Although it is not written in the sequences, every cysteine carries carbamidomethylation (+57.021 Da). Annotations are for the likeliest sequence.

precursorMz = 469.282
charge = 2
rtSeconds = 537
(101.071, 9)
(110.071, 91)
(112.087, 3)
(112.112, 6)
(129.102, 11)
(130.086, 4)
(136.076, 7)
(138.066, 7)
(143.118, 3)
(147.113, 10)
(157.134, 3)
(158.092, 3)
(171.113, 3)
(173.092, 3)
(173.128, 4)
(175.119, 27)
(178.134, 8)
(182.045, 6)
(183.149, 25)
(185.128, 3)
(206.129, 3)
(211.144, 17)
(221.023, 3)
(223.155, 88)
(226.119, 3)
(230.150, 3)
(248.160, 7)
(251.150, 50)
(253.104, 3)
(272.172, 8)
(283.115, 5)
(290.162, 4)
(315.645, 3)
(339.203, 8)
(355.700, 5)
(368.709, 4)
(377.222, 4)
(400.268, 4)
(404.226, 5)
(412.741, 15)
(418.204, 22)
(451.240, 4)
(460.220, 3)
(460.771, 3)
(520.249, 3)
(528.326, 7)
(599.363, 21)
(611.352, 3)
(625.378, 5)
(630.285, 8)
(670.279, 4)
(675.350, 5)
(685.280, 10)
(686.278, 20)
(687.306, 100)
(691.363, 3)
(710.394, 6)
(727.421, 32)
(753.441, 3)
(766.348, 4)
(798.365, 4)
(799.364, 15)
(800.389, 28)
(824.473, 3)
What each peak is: no ion series assigned
Shortlist: unassigned
Neutral mass: 936.549 Da

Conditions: Peptides were produced with trypsin as the protease. The spectra come from Orbitrap Exploris 480, and fragmentation was by HCD.